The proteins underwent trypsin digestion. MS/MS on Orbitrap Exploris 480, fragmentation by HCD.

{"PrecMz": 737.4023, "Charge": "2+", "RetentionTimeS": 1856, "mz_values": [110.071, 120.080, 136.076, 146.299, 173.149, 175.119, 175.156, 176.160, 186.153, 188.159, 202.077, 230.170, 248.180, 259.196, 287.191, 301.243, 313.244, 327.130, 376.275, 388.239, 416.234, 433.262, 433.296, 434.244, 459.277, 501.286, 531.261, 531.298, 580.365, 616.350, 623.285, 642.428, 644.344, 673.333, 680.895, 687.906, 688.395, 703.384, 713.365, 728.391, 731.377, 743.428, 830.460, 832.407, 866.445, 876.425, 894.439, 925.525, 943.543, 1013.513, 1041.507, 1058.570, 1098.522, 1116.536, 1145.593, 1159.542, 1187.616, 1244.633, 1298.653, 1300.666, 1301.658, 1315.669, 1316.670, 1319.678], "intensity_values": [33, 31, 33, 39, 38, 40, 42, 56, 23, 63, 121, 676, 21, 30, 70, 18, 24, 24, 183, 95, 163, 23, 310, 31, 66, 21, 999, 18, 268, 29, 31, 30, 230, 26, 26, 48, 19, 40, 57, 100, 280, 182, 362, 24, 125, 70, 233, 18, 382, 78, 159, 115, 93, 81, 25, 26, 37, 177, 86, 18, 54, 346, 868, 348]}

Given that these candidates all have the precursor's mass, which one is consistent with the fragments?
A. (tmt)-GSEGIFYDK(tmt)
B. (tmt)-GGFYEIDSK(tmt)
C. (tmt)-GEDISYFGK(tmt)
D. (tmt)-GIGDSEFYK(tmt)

Best fit: C
The counts of b and y ions that match are 4 for A, 4 for B, 16 for C and 4 for D.

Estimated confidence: confident
Ion assignments:
Imm-F: 120.080
Imm-Y: 136.076
intact tag: 230.170
a1: 259.196
b1: 287.191
y1: 376.275
a2: 388.239
b2: 416.234
y2: 433.296
b3: 531.261
y3: 580.365
a4: 616.350
b4: 644.344
a5: 703.384
b5-H2O: 713.365
prec-H2O++: 728.391
b5: 731.377
y4: 743.428
y5: 830.460
a6: 866.445
b6-H2O: 876.425
b6: 894.439
y6-H2O: 925.525
y6: 943.543
a7: 1013.513
b7: 1041.507
y7: 1058.570
b8: 1098.522
y8: 1187.616